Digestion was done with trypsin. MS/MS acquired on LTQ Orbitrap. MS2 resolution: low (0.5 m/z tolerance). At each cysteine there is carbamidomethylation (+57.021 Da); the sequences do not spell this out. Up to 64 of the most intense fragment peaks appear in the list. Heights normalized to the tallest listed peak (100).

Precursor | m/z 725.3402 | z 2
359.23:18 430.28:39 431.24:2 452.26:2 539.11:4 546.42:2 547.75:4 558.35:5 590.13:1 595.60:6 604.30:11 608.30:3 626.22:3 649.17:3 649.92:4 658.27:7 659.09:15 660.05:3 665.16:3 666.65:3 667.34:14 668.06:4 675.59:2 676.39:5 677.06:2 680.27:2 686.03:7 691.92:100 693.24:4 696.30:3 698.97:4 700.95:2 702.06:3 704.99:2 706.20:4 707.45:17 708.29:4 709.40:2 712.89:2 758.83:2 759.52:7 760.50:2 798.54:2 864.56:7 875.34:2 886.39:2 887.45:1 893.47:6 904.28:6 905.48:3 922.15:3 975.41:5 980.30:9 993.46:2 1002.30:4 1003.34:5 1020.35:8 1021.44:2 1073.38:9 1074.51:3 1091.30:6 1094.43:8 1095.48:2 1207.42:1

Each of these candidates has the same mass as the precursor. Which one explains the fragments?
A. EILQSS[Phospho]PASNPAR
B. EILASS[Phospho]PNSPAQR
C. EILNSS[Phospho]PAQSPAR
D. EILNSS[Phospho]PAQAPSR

Option: D; peptide: EILNSS[Phospho]PAQAPSR. A count of matched b and y ions gives 5 for A, 5 for B, 9 for C and 11 for D.

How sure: good, 95%
Ion assignments: 430.28 y4; 359.23 y3; 707.45 b6-17; 604.30 y11^2+; 980.30 y9; 1073.38 b10-18; 1094.43 y10; 1020.35 b9; 893.47 y8; 558.35 y5; 1003.34 b9-17; 547.75 y10^2+; 706.20 b6-18; 1002.30 b9-18; 626.22 b6-98; 696.30 a6; 452.26 b4-18; 431.24 y4 13C; 1021.44 b9 13C; 993.46 b10-98; 1095.48 y10 13C